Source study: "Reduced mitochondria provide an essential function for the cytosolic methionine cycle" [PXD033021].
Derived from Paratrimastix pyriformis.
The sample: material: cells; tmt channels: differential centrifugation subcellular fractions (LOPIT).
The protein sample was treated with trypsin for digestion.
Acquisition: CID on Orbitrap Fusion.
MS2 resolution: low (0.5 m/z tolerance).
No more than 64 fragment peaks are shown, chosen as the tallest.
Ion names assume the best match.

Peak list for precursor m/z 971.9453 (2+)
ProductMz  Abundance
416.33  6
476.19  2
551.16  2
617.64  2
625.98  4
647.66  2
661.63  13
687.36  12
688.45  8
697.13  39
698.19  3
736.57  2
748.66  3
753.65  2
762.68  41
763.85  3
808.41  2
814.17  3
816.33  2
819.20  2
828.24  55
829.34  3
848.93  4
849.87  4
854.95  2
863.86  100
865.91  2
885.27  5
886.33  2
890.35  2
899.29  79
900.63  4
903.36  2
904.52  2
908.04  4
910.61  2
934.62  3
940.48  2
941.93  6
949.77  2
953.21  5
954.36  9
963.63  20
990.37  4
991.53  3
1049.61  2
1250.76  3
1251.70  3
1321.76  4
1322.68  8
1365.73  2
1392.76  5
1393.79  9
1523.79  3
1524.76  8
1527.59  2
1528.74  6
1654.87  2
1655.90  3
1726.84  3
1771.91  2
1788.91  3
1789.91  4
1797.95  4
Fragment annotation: 416.33 = b2; 551.16 = y5; 661.63 = b10(2+); 687.36 = b4; 697.13 = b11(2+); 762.68 = b12(2+); 828.24 = b13(2+); 863.86 = b14(2+); 899.29 = b15(2+); 903.36 = b6; 990.37 = b7; 991.53 = b7 13C; 1250.76 = b9; 1321.76 = b10; 1392.76 = b11; 1523.79 = b12; 1527.59 = y14; 1654.87 = b13
Proposed sequence: (tmt)-ADRDESSPYAAMMAAQ (prob. 0.99)
PTMs: a TMT 6/10/11-plex tag on the N-terminus
Formula: C77[13C]4H128N21[15N]O29S2
Calculated monoisotopic mass: 1941.8764 Da
Mass error: -0.2 ppm
Explained intensity: 68%
Protein match: Small subunit ribosomal protein S14e (PAPYR_1246, A0ABQ9YMN4)
Measured neutral mass: 1941.876 Da
Residues whose order the peaks leave open: A1-D2, R3-D4, E5-S6, P8-Y9